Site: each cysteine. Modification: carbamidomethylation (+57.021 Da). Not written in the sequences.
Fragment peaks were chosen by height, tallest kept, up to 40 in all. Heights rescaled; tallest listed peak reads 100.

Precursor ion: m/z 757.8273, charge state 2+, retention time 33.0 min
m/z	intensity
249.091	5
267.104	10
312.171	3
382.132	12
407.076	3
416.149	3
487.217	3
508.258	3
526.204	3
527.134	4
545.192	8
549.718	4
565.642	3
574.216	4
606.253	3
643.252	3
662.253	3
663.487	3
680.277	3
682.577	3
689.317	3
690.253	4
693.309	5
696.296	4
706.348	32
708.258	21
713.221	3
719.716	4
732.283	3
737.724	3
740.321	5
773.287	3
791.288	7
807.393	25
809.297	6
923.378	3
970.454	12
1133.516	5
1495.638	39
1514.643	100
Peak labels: 267.104 (b2) | 382.132 (b3) | 416.149 (int. HDY) | 508.258 (y4) | 545.192 (b4) | 689.317 (y6-NH3) | 690.253 (b5-H2O) | 693.309 (y11 2+) | 706.348 (y6) | 708.258 (b5) | 791.288 (b6-H2O) | 807.393 (y7) | 809.297 (b6) | 970.454 (y8) | 1133.516 (y9) | 1514.643 (precursor)
Peptide call: EHDYYTPTGEFR [0.99]
Chemical formula: C68H91N17O23; Calculated mass: 1513.6474 Da; Matched intensity: 69%; Bonds covered: 7 of 11; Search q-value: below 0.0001; Measured neutral mass: 1513.640 Da; Stretches of unproven order: P7-T8, G9-R12

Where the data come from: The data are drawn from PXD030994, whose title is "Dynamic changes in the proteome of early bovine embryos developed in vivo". Organism: Bos taurus. Sample conditions: strain: Holstein (donor dams); material: pooled embryos; setting: developed in vivo; time: blastocyst. Protein digestion was performed with trypsin. Analysis was carried out on timsTOF Pro.